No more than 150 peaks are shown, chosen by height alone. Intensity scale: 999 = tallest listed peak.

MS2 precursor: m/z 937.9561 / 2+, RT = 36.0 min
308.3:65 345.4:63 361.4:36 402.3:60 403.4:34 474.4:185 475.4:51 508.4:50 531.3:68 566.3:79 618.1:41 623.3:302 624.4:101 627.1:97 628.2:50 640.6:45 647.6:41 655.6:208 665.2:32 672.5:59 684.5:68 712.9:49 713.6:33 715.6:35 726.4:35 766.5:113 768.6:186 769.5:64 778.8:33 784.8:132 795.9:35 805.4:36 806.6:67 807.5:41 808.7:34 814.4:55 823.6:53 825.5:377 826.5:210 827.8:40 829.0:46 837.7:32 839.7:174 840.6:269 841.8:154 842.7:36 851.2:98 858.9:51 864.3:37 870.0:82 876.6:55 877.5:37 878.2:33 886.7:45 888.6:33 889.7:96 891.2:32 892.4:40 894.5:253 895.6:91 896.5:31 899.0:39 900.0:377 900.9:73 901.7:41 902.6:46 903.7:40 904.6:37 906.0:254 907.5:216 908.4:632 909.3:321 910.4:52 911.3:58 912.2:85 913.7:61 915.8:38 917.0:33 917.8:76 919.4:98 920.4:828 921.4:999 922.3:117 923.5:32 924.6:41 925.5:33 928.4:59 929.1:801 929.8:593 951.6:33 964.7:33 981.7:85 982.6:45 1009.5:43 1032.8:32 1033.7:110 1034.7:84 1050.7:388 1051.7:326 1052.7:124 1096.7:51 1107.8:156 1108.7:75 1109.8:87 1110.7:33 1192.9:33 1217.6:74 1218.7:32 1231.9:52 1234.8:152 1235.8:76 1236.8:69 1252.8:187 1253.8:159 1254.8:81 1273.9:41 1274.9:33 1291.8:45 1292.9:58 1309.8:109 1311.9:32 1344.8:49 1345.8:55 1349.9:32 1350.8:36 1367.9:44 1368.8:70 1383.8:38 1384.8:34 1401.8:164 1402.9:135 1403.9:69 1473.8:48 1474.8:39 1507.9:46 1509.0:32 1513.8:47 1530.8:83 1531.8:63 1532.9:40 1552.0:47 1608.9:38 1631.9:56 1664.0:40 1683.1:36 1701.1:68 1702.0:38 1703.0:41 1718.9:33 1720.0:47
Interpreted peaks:
ion	m/z
y3+	345.4
y4+	474.4
y6+	766.5
y7+	894.5
y8+	1050.7
y10+	1252.8
y10++	627.1
y11+	1367.9
y13++	784.8
b2+	308.3
b4+	508.4
b5+	623.3
b7+	825.5
b8+	981.7
b9+	1109.8
b11+	1401.8
b12+	1530.8
b14++	851.2
y7-H2O+	876.6
y8-H2O+	1032.8
y8-NH3+	1033.7
y10-H2O+	1234.8
y14-NH3+	1664.0
b3-H2O+	361.4
b11-H2O+	1383.8
b12-NH3+	1513.8
parent-H2O++	929.1
y4+ 13C	475.4
b5+ 13C	624.4
b7+ 13C	826.5
y7+ 13C	895.6
b8+ 13C	982.6
y8-NH3+ 13C	1034.7
y8+ 13C	1051.7
b9+ 13C	1110.7
y10+ 13C	1253.8
b11+ 13C	1402.9
b12+ 13C	1531.8
Top candidate: H[+57.0215]IAEDSDRKYEEVAR
Chance of being right: 60%
Lower-ranked matches: [+57.0215]-HIAEDSDRKYEEVAR - 25%
Source protein: Tropomyosin beta chain (TPM2, P07951)
Protein positions: 153-167

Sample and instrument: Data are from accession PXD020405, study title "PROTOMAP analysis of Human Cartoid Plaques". Sample: Homo sapiens. The study compares the proteome of ruptured (ulcerated) regions of human carotid atherosclerotic plaques with stable plaque tissue from the same specimens, using the PROTOMAP approach. Sample conditions: material: carotid atherosclerotic plaque tissue; clinical group: carotid atherosclerosis; method: SDS-PAGE in-gel tryptic digest, label-free LC-MS/MS; fraction: gel band 14. Peptides were produced with trypsin as the protease. Precursors were fragmented using CID. Fragment tolerance: 0.5 m/z.